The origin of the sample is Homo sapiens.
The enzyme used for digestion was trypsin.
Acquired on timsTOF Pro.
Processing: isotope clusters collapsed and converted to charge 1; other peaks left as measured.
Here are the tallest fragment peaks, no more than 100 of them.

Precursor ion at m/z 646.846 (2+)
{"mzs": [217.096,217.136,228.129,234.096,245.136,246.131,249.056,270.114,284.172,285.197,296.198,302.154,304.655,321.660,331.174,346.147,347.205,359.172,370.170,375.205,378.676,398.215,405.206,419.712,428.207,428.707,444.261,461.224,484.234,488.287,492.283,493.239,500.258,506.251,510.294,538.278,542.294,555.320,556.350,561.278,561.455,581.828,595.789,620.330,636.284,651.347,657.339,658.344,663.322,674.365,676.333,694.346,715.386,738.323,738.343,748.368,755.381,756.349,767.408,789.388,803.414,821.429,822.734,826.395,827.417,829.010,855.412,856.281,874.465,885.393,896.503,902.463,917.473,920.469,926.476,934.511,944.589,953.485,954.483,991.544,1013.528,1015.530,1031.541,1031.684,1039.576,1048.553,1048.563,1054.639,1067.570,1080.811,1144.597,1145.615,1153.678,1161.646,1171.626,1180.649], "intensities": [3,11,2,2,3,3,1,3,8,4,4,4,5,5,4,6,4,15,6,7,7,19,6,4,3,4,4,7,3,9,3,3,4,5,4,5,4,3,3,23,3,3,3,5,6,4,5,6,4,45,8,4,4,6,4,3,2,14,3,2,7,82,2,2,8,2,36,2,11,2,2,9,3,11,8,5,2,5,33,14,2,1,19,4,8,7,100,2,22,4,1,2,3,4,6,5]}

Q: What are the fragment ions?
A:
a2 217.136
b2 245.136
y2 284.172
b3 302.154
b4 359.172
int. GGLF 375.205
y3 398.215
y4 561.278
y5-NH3 657.339
y5 674.365
y6 821.429
y7-NH3 917.473
y7 934.511
y8 991.544
y9-NH3 1031.541
y9 1048.553
y10-NH3 1144.597
y10 1161.646

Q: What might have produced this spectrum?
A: MIGGLFIYNHK (near certain, 99%)

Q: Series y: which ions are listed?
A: y2, y3, y4, y5, y6, y7, y8, y9 and y10.

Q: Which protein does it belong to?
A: AP-2 complex subunit mu (AP2M1, Q96CW1), residues 1 to 11.

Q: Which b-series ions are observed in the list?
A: b2, b3 and b4.

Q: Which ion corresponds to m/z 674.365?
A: Peak m/z 674.365 -> y5: the last 5 residues (IYNHK), charge 1+.